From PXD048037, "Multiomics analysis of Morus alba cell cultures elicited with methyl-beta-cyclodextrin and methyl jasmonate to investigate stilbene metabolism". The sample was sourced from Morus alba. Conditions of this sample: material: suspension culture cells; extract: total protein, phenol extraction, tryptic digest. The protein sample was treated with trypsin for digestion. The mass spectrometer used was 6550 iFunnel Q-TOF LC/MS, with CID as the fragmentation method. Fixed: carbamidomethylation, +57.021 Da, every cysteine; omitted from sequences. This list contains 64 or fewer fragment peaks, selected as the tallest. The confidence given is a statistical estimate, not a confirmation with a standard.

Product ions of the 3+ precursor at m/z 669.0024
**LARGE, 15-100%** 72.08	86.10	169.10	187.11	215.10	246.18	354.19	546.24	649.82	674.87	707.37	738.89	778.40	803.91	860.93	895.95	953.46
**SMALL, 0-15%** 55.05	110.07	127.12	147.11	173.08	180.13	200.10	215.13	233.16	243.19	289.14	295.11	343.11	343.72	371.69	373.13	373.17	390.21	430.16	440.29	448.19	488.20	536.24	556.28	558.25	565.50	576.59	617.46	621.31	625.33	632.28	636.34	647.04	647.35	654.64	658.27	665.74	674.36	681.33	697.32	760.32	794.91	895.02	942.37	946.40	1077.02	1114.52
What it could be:
1. VDANEEVNKDLAAQFDVK - 99%
PTMs: none; Theoretical neutral mass: 2003.9800 Da; Neutral mass: 2003.985 Da; Order taken from the database: A3-E5, V7-L11, Q14-D16
Interpreted peaks: 72.08: imm V; 86.10: imm L/I; 147.11: y1+; 187.11: a2+; 215.10: b2+; 246.18: y2+; 354.19: y6++; 373.13: int NEE; 430.16: int DANE; 636.34: y5+; 649.82: b12++; 658.27: b6+; 674.36: y12++; 707.37: y6+; 738.89: y13++; 778.40: y7+; 895.95: y16++; 953.46: y17++